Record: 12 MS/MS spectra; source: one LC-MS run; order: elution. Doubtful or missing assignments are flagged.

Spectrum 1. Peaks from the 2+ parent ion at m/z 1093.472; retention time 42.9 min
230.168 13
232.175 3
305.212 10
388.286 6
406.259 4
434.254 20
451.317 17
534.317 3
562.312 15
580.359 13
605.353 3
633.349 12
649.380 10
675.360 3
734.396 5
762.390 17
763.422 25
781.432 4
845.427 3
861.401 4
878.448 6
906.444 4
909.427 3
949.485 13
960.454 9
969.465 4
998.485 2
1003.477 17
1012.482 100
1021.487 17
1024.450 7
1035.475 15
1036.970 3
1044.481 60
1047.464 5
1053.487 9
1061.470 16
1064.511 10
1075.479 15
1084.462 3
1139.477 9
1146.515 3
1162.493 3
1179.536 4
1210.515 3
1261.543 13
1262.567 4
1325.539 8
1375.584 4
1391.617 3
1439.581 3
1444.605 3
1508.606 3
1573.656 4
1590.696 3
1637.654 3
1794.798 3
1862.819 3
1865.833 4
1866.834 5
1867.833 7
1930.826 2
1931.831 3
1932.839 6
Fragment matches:
mz,ion
451.317,y1
580.359,y2
861.401,y4
1047.464,y6
1162.493,y7
434.254,b1
562.312,b2
633.349,b3
762.390,b4
909.427,b5
1024.450,b6
1139.477,b7
1210.515,b8
1325.539,b9
1439.581,b10
649.380,y3-H3PO4
763.422,y4-H3PO4
878.448,y5-H3PO4
949.485,y6-H3PO4
1064.511,y7-H3PO4
1179.536,y8-H3PO4
845.427,b5-CH4SO
960.454,b6-CH4SO
1075.479,b7-CH4SO
1146.515,b8-CH4SO
1261.543,b9-CH4SO
1375.584,b10-CH4SO
1508.606,b11-H3PO4
1637.654,b12-H3PO4
406.259,a1
534.317,a2
605.353,a3
734.396,a4
1044.481,p-H3PO4^2+
1061.470,p-CH4SO^2+
1084.462,p-H2O^2+
305.212,intact tag
Candidates, best first:
1. [TMTpro]-EQAEM[Oxidation]DDADNS[Phospho]EK[TMTpro] - 0.99
Modifications: a TMTpro tag on the N-terminus, oxidation on M5, phosphorylation on S11 and a TMTpro tag on K13
Calculated mass: 2184.9379 Da
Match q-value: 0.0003
Measured neutral mass: 2184.929 Da

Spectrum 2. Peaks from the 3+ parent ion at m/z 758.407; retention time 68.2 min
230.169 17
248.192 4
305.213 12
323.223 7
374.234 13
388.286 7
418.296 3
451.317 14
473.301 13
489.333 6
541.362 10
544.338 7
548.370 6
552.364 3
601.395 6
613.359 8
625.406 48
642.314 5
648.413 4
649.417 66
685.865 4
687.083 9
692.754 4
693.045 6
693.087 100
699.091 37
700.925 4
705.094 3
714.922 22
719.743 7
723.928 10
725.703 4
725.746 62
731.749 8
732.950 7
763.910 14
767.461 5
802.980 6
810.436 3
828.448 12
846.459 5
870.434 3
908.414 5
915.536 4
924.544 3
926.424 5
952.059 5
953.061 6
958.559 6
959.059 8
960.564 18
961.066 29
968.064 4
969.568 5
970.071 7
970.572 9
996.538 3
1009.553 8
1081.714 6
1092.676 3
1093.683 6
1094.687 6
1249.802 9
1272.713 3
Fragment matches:
mz,ion
451.317,y1
552.364,y2
649.417,y3
1081.714,y4
541.362,y4^2+
1249.802,y6
625.406,y6^2+
732.950,y8^2+
642.314,b3
767.461,y9-H3PO4^2+
802.980,y10-H3PO4^2+
473.301,b2-H3PO4
544.338,b3-H3PO4
926.424,b6-H3PO4
763.910,b9-H3PO4^2+
725.746,p-H3PO4^3+
601.395,internal PAK[TMTpro]
305.213,intact tag
Candidates, best first:
1. [TMTpro]-S[Phospho]VAS[Phospho]SQPAK[TMTpro]PTK[TMTpro] - 0.90
2. [TMTpro]-S[Phospho]VASS[Phospho]QPAK[TMTpro]PTK[TMTpro] - 0.05
The site of the modification is ambiguous.
Modifications: a TMTpro tag on the N-terminus, phosphorylation on S1, phosphorylation on S4, a TMTpro tag on K9 and a TMTpro tag on K12
Calculated mass: 2272.2051 Da
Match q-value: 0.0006
Measured neutral mass: 2272.199 Da

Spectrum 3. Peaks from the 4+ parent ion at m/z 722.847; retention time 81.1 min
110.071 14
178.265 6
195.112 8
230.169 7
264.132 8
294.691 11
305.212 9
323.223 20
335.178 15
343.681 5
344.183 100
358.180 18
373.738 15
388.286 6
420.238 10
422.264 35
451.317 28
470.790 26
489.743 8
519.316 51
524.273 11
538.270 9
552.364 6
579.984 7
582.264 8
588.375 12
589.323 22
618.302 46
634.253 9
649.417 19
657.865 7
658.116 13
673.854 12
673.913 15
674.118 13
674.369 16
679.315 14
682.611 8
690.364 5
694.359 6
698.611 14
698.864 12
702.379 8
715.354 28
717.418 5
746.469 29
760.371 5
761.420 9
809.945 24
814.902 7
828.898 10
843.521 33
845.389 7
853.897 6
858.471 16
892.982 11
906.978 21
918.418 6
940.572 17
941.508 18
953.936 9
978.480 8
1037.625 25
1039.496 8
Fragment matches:
mz,ion
451.317,y1
552.364,y2
649.417,y3
746.469,y4
373.738,y4^2+
843.521,y5
422.264,y5^2+
940.572,y6
470.790,y6^2+
1037.625,y7
519.316,y7^2+
761.420,y11^2+
809.945,y12^2+
858.471,y13^2+
420.238,b1
892.982,y14-H3PO4^2+
941.508,y15-H3PO4^2+
582.264,internal PPSYH
679.315,internal PPPSYH
110.071,immonium H
305.212,intact tag
Candidates, best first:
1. [TMTpro]-DQS[Phospho]PPPS[Phospho]PPPSYHPPPPPTK[TMTpro] - 0.70
Measured neutral mass: 2887.359 Da

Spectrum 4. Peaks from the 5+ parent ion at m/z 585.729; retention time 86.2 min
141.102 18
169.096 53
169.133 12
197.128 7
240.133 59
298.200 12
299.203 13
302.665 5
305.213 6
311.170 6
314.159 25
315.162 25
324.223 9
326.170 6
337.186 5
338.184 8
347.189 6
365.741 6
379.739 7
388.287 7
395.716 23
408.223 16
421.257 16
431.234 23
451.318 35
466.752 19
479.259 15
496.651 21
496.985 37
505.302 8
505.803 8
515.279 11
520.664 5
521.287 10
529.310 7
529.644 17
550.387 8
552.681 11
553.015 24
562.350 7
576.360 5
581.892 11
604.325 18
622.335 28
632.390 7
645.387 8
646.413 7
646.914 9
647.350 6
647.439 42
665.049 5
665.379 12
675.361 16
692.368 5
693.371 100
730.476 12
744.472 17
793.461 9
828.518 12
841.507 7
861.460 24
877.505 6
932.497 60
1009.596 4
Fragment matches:
mz,ion
451.318,y1
550.387,y2
647.439,y3
324.223,y3^2+
793.461,y8^2+
529.310,y8^3+
877.505,y10^2+
665.049,y13^3+
521.287,b2
622.335,b3
693.371,b4
861.460,b6
932.497,b7
730.476,y4-H3PO4
365.741,y4-H3PO4^2+
581.892,y5-H3PO4^2+
646.413,y6-H3PO4^2+
744.472,y8-H3PO4^2+
828.518,y10-H3PO4^2+
604.325,b3-H2O
675.361,b4-H2O
665.379,a4
141.102,internal AP-CO
169.096,internal AP
169.133,internal PV-CO
197.128,internal PV
240.133,internal APA
311.170,internal APAA
326.170,internal PVE
337.186,internal PAAP
408.223,internal PAAPA
479.259,internal PAAPAA
562.350,internal EK[TMTpro]
305.213,intact tag
646.914,y6-H3PO4^2+ M+1
Candidates, best first:
1. [TMTpro]-SETAPAAPAAPAPVEK[TMTpro]T[Phospho]PVK[TMTpro] - 0.99
Modifications: a TMTpro tag on the N-terminus, a TMTpro tag on K16, phosphorylation on T17 and a TMTpro tag on K20
Calculated mass: 2923.6242 Da
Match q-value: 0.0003
Measured neutral mass: 2923.609 Da

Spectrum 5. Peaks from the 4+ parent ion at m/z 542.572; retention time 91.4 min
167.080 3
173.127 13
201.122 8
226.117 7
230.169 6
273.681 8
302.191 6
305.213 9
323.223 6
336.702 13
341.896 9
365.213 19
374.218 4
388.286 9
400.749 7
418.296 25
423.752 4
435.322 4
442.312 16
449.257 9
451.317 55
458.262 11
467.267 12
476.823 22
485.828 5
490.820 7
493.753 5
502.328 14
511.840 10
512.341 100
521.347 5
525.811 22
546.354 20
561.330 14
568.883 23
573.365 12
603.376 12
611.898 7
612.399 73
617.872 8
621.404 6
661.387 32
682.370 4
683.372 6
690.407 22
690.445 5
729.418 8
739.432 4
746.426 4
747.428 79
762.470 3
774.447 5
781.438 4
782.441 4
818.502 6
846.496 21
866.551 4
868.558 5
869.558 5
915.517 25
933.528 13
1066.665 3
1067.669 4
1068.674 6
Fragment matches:
mz,ion
451.317,y1
442.312,y2^2+
525.811,y3^2+
561.330,y4^2+
617.872,y5^2+
661.387,y6^2+
739.432,y8^2+
418.296,b1
546.354,b2
603.376,b3
690.407,b4
747.428,b5
846.496,b6
933.528,b7
476.823,y3-H3PO4^2+
512.341,y4-H3PO4^2+
568.883,y5-H3PO4^2+
612.399,y6-H3PO4^2+
690.445,y8-H3PO4^2+
762.470,y10-H3PO4^2+
729.418,b5-H2O
915.517,b7-H2O
818.502,a6
173.127,internal SL-CO
201.122,internal SL
305.213,intact tag
Candidates, best first:
1. [TMTpro]-LQGSGVSLAS[Phospho]K[TMTpro]K[TMTpro] - 0.99
Modifications: a TMTpro tag on the N-terminus, phosphorylation on S10, a TMTpro tag on K11 and a TMTpro tag on K12
Calculated mass: 2166.2595 Da
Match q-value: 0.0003
Measured neutral mass: 2166.259 Da

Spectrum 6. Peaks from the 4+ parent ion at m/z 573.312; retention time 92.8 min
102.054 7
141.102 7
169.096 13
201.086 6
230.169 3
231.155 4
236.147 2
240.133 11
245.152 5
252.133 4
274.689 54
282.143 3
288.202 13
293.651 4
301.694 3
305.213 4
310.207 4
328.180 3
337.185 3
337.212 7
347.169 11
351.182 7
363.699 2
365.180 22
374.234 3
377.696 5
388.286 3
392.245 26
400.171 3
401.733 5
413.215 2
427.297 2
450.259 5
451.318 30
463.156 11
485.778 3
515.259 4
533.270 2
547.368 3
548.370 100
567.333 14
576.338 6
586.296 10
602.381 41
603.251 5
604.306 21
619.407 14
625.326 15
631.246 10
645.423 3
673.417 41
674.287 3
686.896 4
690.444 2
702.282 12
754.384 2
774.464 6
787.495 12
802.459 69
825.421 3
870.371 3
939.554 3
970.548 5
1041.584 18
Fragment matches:
mz,ion
451.318,y1
548.370,y2
274.689,y2^2+
619.407,y3
310.207,y3^2+
690.444,y4
787.495,y5
625.326,y9^2+
392.245,b1
602.381,b3
673.417,b4
802.459,b5
970.548,b7
1041.584,b8
301.694,y3-NH3^2+
337.212,y4-NH3^2+
576.338,y9-H3PO4^2+
645.423,a4
774.464,a5
141.102,internal PA-CO
169.096,internal PA
201.086,internal AE
240.133,internal PAA
282.143,internal PPS
337.185,internal PAAP
463.156,internal PPST[Phospho]
631.246,internal PPST[Phospho]PA
102.054,immonium E
305.213,intact tag
Candidates, best first:
1. [TMTpro]-SPLAEPAAPPST[Phospho]PAAPK[TMTpro] - 0.70
2. [TMTpro]-SPLAEPAAPPS[Phospho]TPAAPK[TMTpro] - 0.30
The site of the modification is ambiguous.
Measured neutral mass: 2289.219 Da

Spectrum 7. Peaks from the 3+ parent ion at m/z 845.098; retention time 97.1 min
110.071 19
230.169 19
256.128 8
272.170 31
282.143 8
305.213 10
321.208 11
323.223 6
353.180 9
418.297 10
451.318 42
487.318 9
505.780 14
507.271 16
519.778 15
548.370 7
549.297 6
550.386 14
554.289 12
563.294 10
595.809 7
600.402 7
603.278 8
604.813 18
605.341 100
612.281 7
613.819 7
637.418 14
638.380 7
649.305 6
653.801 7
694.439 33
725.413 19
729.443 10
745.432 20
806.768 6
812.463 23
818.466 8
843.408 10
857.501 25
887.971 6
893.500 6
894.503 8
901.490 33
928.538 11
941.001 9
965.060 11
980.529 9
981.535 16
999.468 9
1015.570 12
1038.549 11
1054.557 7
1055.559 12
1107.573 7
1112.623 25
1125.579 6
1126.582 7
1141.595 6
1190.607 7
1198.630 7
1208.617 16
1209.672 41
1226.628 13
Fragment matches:
mz,ion
451.318,y1
550.386,y2
637.418,y3
694.439,y4
857.501,y5
928.538,y6
1015.570,y7
1112.623,y8
1209.672,y9
605.341,y9^2+
418.297,b1
999.468,b6
612.281,b8^2+
487.318,b2-H3PO4
600.402,b3-H3PO4
729.443,b4-H3PO4
901.490,b6-H3PO4
1038.549,b7-H3PO4
519.778,b7-H3PO4^2+
1125.579,b8-H3PO4
563.294,b8-H3PO4^2+
603.278,b8-H2O^2+
1226.628,b9-H3PO4
613.819,b9-H3PO4^2+
653.801,b9-H2O^2+
256.128,internal PSA
282.143,internal PPS
353.180,internal PPSA
110.071,immonium H
305.213,intact tag
1126.582,b8-H3PO4 M+1
Candidates, best first:
1. [TMTpro]-LS[Phospho]LEGDHSTPPSAYGSVK[TMTpro] - 0.98
Modifications: a TMTpro tag on the N-terminus, phosphorylation on S2 and a TMTpro tag on K18
Calculated mass: 2532.2758 Da
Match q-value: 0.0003
Measured neutral mass: 2532.272 Da

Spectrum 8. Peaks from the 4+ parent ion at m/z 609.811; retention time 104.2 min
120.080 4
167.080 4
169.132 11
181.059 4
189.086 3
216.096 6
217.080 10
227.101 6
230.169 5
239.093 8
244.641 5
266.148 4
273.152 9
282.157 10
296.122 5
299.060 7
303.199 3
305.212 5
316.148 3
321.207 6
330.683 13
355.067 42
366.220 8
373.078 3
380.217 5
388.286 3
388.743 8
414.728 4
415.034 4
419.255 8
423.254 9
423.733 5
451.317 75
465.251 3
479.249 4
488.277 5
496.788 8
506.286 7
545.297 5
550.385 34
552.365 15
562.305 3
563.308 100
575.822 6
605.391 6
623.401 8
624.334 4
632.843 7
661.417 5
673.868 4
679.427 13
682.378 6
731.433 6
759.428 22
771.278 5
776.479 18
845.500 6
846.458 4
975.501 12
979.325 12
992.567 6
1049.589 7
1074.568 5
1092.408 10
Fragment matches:
mz,ion
451.317,y1
550.385,y2
679.427,y3
776.479,y4
388.743,y4^2+
419.255,b1
506.286,b2
563.308,b3
759.428,b5
846.458,b6
975.501,b7
1074.568,b8
661.417,y3-H2O
845.500,y5-H3PO4
423.254,y5-H3PO4^2+
992.567,y6-H3PO4
496.788,y6-H3PO4^2+
1049.589,y7-H3PO4
575.822,y8-H3PO4^2+
632.843,y9-H3PO4^2+
682.378,y10-H3PO4^2+
488.277,b2-H2O
545.297,b3-H2O
731.433,a5
189.086,internal SE-CO
216.096,internal NT
217.080,internal SE
227.101,internal PE
316.148,internal VSE
120.080,immonium F
305.212,intact tag
Candidates, best first:
1. [TMTpro]-NSGPVSEVNTGFS[Phospho]PEVK[TMTpro] - 0.99
Modifications: a TMTpro tag on the N-terminus, phosphorylation on S13 and a TMTpro tag on K17
Calculated mass: 2435.2231 Da
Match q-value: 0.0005
Measured neutral mass: 2435.215 Da

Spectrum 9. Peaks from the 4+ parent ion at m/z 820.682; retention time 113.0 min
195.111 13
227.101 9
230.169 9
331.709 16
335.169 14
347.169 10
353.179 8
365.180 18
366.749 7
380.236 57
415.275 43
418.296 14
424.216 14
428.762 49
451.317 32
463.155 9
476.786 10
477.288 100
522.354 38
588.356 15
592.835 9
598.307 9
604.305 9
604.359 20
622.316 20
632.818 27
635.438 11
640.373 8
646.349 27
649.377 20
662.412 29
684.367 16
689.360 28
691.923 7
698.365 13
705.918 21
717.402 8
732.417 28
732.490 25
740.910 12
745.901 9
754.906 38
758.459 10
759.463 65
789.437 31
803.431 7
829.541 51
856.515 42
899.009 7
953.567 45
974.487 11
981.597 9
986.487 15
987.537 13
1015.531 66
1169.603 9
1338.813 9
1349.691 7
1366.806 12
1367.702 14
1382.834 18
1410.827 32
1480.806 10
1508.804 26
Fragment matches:
mz,ion
451.317,y1
522.354,y2
635.438,y3
732.490,y4
366.749,y4^2+
829.541,y5
415.275,y5^2+
646.349,y9^2+
418.296,b1
604.359,b3
732.417,b4
789.437,b5
1015.531,b7
1169.603,b9
1367.702,b11
1349.691,b11-H2O
987.537,a7
353.179,internal PGPT
424.216,internal TPPQ
463.155,internal PPST[Phospho]
622.316,internal PTPPQT
Candidates, best first:
1. [TMTpro]-LGEQGPEPGPTPPQTPTPPST[Phospho]PPLAK[TMTpro] - 0.40
2. [TMTpro]-LGEQGPEPGPTPPQTPTPPS[Phospho]TPPLAK[TMTpro] - 0.25
3. [TMTpro]-LGEQGPEPGPTPPQTPT[Phospho]PPSTPPLAK[TMTpro] - 0.15
4. [TMTpro]-LGEQGPEPGPTPPQT[Phospho]PTPPSTPPLAK[TMTpro] - 0.15
The site of the modification is ambiguous.
Measured neutral mass: 3278.699 Da

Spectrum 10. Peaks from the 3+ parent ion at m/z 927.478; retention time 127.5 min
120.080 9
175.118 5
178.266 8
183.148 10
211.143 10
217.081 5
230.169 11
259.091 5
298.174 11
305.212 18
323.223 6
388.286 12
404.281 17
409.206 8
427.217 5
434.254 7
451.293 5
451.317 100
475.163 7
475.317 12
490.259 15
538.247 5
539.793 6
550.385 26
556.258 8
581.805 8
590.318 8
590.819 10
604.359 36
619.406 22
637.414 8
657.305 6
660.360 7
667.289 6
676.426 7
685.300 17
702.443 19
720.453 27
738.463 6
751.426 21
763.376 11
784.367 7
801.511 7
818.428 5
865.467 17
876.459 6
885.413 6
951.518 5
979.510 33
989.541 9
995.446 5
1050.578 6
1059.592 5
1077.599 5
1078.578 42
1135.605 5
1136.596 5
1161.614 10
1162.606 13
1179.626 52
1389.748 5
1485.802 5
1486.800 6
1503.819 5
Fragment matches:
mz,ion
451.317,y1
550.385,y2
818.428,y4
404.281,b1
475.317,b2
604.359,b3
751.426,b4
865.467,b5
979.510,b6
1078.578,b7
1179.626,b8
619.406,y3-H3PO4
720.453,y4-H3PO4
1077.599,y7-H3PO4
1503.819,y11-H3PO4
1161.614,b8-H2O
1162.606,b8-NH3
951.518,a6
1050.578,a7
183.148,internal PL-CO
211.143,internal PL
217.081,internal SE
259.091,internal EE
298.174,internal VTP
427.217,internal PLSE
475.163,internal SEEE
556.258,internal PLSEE
685.300,internal PLSEEE
120.080,immonium F
305.212,intact tag
Candidates, best first:
1. [TMTpro]-VAEFNNVTPLSEEEVTS[Phospho]VK[TMTpro] - 0.55
2. [TMTpro]-VAEFNNVTPLSEEEVT[Phospho]SVK[TMTpro] - 0.40
3. [TMTpro]-VAEFNNVTPLS[Phospho]EEEVTSVK[TMTpro] - 0.05
The site of the modification is ambiguous.
Measured neutral mass: 2779.412 Da

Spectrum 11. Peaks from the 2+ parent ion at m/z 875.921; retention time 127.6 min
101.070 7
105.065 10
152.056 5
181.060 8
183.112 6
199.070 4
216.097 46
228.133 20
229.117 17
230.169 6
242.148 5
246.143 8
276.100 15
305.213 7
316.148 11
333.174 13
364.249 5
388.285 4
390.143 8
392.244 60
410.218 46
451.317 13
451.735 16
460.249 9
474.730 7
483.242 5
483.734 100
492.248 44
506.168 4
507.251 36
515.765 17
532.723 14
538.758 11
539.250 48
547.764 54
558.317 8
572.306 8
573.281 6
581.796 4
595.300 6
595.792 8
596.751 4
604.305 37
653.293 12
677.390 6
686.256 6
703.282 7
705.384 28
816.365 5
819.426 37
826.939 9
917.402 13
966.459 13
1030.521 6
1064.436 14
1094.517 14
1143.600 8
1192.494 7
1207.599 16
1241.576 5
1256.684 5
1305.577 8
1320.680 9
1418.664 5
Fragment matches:
mz,ion
246.143,y2
333.174,y3
392.244,b1
917.402,b5
1064.436,b6
1192.494,b7
1305.577,b8
1418.664,b9
228.133,y2-H2O
229.117,y2-NH3
316.148,y3-NH3
558.317,b3-H3PO4
705.384,b4-H3PO4
819.426,b5-H3PO4
966.459,b6-H3PO4
1094.517,b7-H3PO4
1207.599,b8-H3PO4
1241.576,b8-CH4SO
1320.680,b9-H3PO4
364.249,a1
390.143,internal NM[Oxidation]Q
101.070,immonium Q
305.213,intact tag
Candidates, best first:
1. [TMTpro]-SPS[Phospho]FNM[Oxidation]QLISQV - 0.95
Modifications: a TMTpro tag on the N-terminus, phosphorylation on S3 and oxidation on M6
Calculated mass: 1749.8333 Da
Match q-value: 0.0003
Measured neutral mass: 1749.827 Da

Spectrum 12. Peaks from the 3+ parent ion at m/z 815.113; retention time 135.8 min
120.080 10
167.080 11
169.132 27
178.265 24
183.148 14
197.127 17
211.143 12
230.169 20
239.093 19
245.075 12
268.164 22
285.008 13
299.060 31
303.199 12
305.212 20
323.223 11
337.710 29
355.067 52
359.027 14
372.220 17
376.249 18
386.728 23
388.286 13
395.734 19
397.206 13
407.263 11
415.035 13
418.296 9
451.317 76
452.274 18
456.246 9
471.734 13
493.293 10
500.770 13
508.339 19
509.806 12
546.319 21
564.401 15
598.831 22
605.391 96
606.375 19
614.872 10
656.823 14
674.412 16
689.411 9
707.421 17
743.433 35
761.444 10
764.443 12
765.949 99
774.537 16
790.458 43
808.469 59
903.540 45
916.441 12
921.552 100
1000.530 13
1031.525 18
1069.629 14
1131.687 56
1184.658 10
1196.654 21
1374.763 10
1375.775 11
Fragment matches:
mz,ion
451.317,y1
508.339,y2
605.391,y3
303.199,y3^2+
916.441,y6
656.823,y10^2+
493.293,b2
606.375,b3
707.421,b4
808.469,b5
921.552,b6
1131.687,b8
674.412,y4-H3PO4
337.710,y4-H3PO4^2+
761.444,y5-H3PO4
689.411,b4-H2O
790.458,b5-H2O
903.540,b6-H2O
169.132,internal PV-CO
183.148,internal LP-CO
197.127,internal PV
211.143,internal LP
268.164,internal PVA
397.206,internal PVAE
407.263,internal PLPV
305.212,intact tag
Candidates, best first:
1. [TMTpro]-STLTTLPLPVAEGSS[Phospho]PGK[TMTpro] - 0.98
Modifications: a TMTpro tag on the N-terminus, phosphorylation on S15 and a TMTpro tag on K18
Calculated mass: 2442.3268 Da
Measured neutral mass: 2442.317 Da

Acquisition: Phosphoproteomics runs (pSer/pThr/pTyr) of TMT-labelled multiplexed samples, acquired in several TMT batches, each fractionated before LC-MS. Conditions of this sample: fraction: 1. The proteins had been digested by trypsin. Peptides were fragmented with HCD.